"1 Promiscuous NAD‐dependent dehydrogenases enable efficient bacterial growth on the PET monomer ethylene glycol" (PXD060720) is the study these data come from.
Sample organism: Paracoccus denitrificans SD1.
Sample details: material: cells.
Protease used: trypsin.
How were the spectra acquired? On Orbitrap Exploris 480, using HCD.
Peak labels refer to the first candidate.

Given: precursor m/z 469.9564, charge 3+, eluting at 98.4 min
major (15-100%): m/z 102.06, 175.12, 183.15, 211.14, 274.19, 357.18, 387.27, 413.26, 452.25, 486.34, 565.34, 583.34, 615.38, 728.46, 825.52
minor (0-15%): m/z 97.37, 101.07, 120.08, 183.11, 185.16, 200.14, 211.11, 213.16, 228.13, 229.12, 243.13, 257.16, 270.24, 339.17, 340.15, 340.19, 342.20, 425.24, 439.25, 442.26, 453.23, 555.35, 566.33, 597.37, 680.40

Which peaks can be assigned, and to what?
y1	175.12
y2	274.19
y3	387.27
y4	486.34
y5	615.38
y6	728.46
y7	825.52
y7++	413.26
b2	228.13
b3	357.18
b5	583.34
b6	680.40
y2-NH3	257.16
y5-H2O	597.37
b2-NH3	211.11
b3-H2O	339.17
b3-NH3	340.15
b4-H2O	452.25
b4-NH3	453.23
b5-H2O	565.34
a1	101.07
a2	200.14
a5	555.35
internal IP-CO	183.15
internal VI-CO	185.16
internal IP	211.14
internal VI	213.16
internal VE	229.12
internal EI	243.13
internal PLE	340.19
internal VEI	342.20
internal PLEV	439.25
E immonium	102.06

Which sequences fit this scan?
QVEIIPLEVIVR
Match confidence: 99%

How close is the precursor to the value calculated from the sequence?
Expected m/z 469.9572; deviation -1.7 ppm.

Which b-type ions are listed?
b2, b3, b5 and b6.

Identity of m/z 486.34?
m/z: 486.34 | Ion: y4 | Description: the last 4 residues (VIVR), charge 1+